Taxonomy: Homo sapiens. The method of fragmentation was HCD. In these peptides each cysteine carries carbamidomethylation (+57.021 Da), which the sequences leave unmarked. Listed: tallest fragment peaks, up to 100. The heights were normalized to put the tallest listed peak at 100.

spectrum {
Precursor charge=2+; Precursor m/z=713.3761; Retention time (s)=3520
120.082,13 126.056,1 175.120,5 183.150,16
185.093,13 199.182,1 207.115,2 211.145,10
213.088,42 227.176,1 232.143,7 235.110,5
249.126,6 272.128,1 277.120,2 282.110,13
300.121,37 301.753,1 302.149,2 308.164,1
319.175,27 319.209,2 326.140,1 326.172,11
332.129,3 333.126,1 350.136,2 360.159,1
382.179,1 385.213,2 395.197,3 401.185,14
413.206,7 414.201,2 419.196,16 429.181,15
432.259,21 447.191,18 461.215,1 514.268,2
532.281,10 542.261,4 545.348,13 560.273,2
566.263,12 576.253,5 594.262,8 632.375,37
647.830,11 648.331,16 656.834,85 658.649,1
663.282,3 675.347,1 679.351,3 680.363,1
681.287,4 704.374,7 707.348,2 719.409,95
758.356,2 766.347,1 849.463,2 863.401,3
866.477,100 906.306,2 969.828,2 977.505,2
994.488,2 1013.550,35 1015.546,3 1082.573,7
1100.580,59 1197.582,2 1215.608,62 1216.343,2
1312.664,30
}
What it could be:
- IPDSFFSSLLSGR (prob. 99%)
Modified residues: none
Monoisotopic mass: 1424.7300 Da
Error: +5.4 ppm
Explained intensity: 88%
Residues whose order the peaks leave open: none
Ions assigned: y1 = 175.120, y2 = 232.143, y3 = 319.175, y4 = 432.259, y5 = 545.348, y6 = 632.375, y7 = 719.409, y8 = 866.477, y9 = 1013.550, y10 = 1100.580, y11 = 1215.608, y12 = 1312.664, y12²⁺ = 656.834, b2 = 211.145, b3 = 326.172, b4 = 413.206, b5 = 560.273, b6 = 707.348, b9 = 994.488, y3-NH3 = 302.149, y10-H2O = 1082.573, y12-H2O²⁺ = 647.830, b3-H2O = 308.164, b4-H2O = 395.197, b5-H2O = 542.261, b8-H2O = 863.401, a2 = 183.150, a4 = 385.213, a5 = 532.281, a6 = 679.351, precursor-H2O²⁺ = 704.374, PD-CO internal = 185.093, LL-CO internal = 199.182, SF-CO internal = 207.115, PD internal = 213.088, LL internal = 227.176, SF internal = 235.110, PDS-H2O internal = 282.110, PDS internal = 300.121, DSF-H2O internal = 332.129, DSF internal = 350.136, SFF internal = 382.179, PDSF internal = 447.191, PDSFF internal = 594.262, imm F = 120.082, y12-H2O²⁺+i = 648.331